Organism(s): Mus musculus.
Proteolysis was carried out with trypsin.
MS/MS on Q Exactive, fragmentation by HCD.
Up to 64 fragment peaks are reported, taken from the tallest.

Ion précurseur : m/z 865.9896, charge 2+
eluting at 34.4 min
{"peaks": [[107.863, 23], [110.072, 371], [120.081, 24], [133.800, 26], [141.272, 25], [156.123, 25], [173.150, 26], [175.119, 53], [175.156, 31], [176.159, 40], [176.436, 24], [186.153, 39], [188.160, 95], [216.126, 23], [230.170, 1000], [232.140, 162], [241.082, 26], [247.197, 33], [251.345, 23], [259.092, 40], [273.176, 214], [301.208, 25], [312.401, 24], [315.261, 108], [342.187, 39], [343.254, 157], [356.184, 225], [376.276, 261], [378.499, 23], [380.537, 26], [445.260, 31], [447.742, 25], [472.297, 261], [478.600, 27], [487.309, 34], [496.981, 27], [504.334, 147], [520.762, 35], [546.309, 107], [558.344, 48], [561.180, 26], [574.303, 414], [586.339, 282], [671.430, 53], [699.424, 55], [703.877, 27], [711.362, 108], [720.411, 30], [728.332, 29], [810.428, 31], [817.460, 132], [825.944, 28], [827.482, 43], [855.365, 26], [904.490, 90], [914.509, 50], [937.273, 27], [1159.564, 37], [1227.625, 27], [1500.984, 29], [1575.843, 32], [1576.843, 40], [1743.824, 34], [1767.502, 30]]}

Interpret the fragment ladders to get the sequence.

Given a precursor m/z of 865.9896 and a charge of 2+, the neutral mass equals 1729.965 Da.

The y series is read from the C-terminus and starts from water plus a proton (19.018):
y1 376.276: +357.258 = K(+229.16)
y2 504.334: +128.058 = Q
y4 720.411: +216.077 = a gap that may be D + T, or E + S (this step gives no order)
y5 817.460: +97.049 = P
y6 904.490: +87.030 = S
Delta (MH+ - last y): 826.48 = an unresolved gap

b ions, from the N-terminus, starting at a proton (1.007):
b1 343.254: +342.247 = L/I with the terminal +229.16
b2 472.297: +129.043 = E
b3 586.339: +114.042 = N
b4 699.424: +113.085 = L/I
b5 827.482: +128.058 = Q
b6 914.509: +87.027 = S

Result: [+229.1629]-LENLQSP(216.077 Da)QK[+229.1629], incomplete where a mass is shown. L = Leu or Ile.

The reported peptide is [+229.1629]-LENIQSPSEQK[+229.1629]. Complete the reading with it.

SE weighs 216.075, for the gap of 216.077.
Total: 1729.962 Da calculated, 1729.965 Da from the precursor.

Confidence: 0.99
Identified fragments:
230.170 whole tag
315.261 a1
343.254 b1
376.276 y1
472.297 b2
487.309 y2-NH3
504.334 y2
558.344 a3
586.339 b3
671.430 a4
699.424 b4
720.411 y4
817.460 y5
827.482 b5
904.490 y6
914.509 b6